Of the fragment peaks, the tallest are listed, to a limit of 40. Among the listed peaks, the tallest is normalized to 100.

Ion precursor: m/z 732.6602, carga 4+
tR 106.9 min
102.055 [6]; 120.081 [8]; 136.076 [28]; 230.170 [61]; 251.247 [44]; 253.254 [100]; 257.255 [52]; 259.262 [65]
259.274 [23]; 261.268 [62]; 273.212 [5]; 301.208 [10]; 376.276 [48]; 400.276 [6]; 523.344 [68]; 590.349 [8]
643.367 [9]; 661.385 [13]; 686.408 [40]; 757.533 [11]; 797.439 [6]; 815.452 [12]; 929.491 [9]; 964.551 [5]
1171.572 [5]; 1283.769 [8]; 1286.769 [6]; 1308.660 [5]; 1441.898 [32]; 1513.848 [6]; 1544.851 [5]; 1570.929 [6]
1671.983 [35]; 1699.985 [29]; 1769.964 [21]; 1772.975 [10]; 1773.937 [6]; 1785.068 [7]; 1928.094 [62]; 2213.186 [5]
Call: [+229.1629]-AVK[+229.1629]PK[+229.1629]DDEEIDANEYFK[+229.1629]
Est. probability: 99%
Chemical formula: C121[13C]16H215N25[15N]4O40
Backbone bonds with an ion: 12 of 16
Observed mass: 2926.612 Da
Ion assignments: {"y(1)": 376.28, "y(2)": 523.34, "y(3)": 686.41, "y(4)": 815.45, "y(5)": 929.49, "b(1)": 301.21, "b(2)": 400.28, "b(3)": 757.53, "b(7)": 1441.90, "b(8)": 1570.93, "b(9)": 1699.99, "b(11)": 1928.09, "b(11)++": 964.55, "b(11)+++": 643.37, "y(4)-H2O": 797.44, "a(1)": 273.21, "a(9)": 1671.98, "Imm-E": 102.06, "Imm-F": 120.08, "Imm-Y": 136.08, "whole tag": 230.17}

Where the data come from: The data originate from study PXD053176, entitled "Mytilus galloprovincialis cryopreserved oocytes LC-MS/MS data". Source species: Mytilus galloprovincialis. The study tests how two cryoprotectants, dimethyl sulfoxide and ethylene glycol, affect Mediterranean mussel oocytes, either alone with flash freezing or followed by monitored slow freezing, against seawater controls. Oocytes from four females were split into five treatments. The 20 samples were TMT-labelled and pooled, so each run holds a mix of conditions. Conditions of this sample: material: oocytes; multiplexed conditions: seawater control, DMSO 1.5 M, ethylene glycol 1.5 M, each cryoprotectant with flash freezing or monitored slow freezing; fraction: 5. The proteins underwent trypsin digestion. The experiment used LTQ Orbitrap Elite as its mass spectrometer.